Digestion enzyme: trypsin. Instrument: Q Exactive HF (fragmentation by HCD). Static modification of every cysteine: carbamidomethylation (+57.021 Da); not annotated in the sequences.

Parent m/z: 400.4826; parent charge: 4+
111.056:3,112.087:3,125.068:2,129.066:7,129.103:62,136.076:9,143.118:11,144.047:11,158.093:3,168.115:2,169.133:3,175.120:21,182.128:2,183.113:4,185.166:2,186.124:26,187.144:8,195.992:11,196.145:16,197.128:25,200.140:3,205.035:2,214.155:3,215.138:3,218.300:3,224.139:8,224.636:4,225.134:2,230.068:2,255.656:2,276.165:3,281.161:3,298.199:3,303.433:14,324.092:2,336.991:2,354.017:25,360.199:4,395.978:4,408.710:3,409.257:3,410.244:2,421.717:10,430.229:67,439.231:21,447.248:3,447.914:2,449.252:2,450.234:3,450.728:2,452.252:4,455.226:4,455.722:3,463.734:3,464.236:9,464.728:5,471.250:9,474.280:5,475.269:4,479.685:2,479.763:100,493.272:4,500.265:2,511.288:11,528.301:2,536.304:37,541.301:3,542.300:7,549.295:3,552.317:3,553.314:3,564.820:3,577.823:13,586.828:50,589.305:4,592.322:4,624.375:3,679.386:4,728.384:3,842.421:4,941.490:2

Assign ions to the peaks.
175.120 is y1 +R, 360.199 is y3 +GQ, 589.305 is y5 +TQ, 430.229 is y7++ +NR, 479.763 is y8++ +V, 536.304 is y9++ +L, 586.828 is y10++ +T, 679.386 is y12++ +GK, 158.093 is y1-NH3, 728.384 is y6-NH3, 842.421 is y7-NH3, 421.717 is y7-NH3++, 941.490 is y8-NH3, 471.250 is y8-NH3++, 577.823 is y10-H2O++, 224.139 is b2-H2O, 281.161 is b3-H2O, 409.257 is b4-H2O, 410.244 is b4-NH3, 511.288 is b5-NH3, 255.656 is b5-H2O++, 624.375 is b6-NH3, 214.155 is a2, 395.978 is precursor-H2O++++, 186.124 is internal-GK, 187.144 is internal-TL-CO, 197.128 is internal-TL-H2O, 215.138 is internal-TL, 112.087 is imm. R-NH3

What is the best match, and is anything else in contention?
QIGKTLVNRTQGQR [99%]

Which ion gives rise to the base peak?
For m/z 479.763, the assignment is y8++: the last 8 residues (VNRTQGQR), charge 2+.

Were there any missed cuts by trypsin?
Yes; the enzyme missed 2, after K4 and R9.

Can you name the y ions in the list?
y1, y3, y5, y7, y8, y9, y10 and y12.